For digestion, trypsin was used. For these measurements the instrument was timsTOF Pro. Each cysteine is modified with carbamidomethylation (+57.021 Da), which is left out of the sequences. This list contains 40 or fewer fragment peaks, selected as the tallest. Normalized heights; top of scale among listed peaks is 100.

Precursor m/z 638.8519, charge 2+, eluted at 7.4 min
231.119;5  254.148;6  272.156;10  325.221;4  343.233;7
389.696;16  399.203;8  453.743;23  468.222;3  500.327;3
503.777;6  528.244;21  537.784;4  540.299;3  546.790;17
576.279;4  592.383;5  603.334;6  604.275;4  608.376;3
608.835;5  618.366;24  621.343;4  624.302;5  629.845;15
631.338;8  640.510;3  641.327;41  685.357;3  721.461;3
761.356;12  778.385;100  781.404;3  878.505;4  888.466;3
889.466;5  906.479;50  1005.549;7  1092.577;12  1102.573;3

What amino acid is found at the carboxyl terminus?
R = arginine.

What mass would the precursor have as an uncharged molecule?
It is 1275.689 Da, since (m/z − 1.00728) × 2 gives that value.

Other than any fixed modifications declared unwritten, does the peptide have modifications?
None.

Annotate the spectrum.
m/z 399.203: y3 +SHR
m/z 528.244: y4 +E
m/z 641.327: y5 +L
m/z 778.385: y6 +H
m/z 389.696: y6^2
m/z 906.479: y7 +K
m/z 453.743: y7^2
m/z 1005.549: y8 +V
m/z 1092.577: y9 +S
m/z 546.790: y9^2
m/z 603.334: y10^2 +L
m/z 272.156: b3 +ALS
m/z 878.505: b8
m/z 1102.573: b10 +SH
m/z 624.302: y5-17
m/z 761.356: y6-17
m/z 888.466: y7-18
m/z 537.784: y9-18^2
m/z 254.148: b3-18
m/z 618.366: b6-18
m/z 629.845: precursor-18^2

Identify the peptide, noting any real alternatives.
ALSVKHLESHR (99%)

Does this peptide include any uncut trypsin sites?
After K5; 1 in total.